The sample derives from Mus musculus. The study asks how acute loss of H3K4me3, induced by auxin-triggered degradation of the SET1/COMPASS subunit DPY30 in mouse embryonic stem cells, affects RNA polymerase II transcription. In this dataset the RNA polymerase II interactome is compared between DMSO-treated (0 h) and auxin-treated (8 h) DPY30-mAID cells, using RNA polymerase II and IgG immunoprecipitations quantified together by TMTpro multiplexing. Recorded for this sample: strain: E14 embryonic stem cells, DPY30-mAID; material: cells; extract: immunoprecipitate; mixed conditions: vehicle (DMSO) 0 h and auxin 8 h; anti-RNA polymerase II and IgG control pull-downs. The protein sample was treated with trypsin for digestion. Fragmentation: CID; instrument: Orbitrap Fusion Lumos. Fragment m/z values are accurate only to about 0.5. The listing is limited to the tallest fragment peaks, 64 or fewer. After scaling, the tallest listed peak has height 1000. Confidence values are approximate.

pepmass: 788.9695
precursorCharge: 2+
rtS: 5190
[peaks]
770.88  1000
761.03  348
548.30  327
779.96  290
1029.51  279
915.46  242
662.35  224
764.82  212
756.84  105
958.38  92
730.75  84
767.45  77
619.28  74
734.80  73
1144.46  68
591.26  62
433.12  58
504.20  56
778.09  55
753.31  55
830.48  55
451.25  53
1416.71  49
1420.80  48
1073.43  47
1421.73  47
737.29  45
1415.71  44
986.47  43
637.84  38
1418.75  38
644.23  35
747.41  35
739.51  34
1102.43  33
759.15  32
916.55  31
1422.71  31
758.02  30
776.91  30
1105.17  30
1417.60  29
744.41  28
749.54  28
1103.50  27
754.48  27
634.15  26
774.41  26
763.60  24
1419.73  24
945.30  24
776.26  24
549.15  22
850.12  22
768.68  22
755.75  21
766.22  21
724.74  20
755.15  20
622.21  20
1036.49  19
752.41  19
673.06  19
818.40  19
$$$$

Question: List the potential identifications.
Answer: (tmtpro)-QASAPAQAPK(tmtpro)
Chance of being right: 0.99

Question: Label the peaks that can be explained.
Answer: 451.25 -> y1, 504.20 -> b2, 548.30 -> y2, 549.15 -> y2 iso1, 591.26 -> b3, 619.28 -> y3, 644.23 -> b4-H2O, 662.35 -> b4, 747.41 -> y4, 779.96 -> precursor-H2O 2+, 818.40 -> y5, 830.48 -> b6, 915.46 -> y6, 916.55 -> y6 iso1, 958.38 -> b7, 986.47 -> y7, 1029.51 -> b8

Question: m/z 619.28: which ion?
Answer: m/z 619.28 represents y3, namely the last 3 residues (APK), charge 1+.

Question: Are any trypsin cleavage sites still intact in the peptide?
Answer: Missed cleavages: none.

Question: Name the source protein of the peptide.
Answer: Large ribosomal subunit protein eL29 (Rpl29, P47915), residues 136 to 145.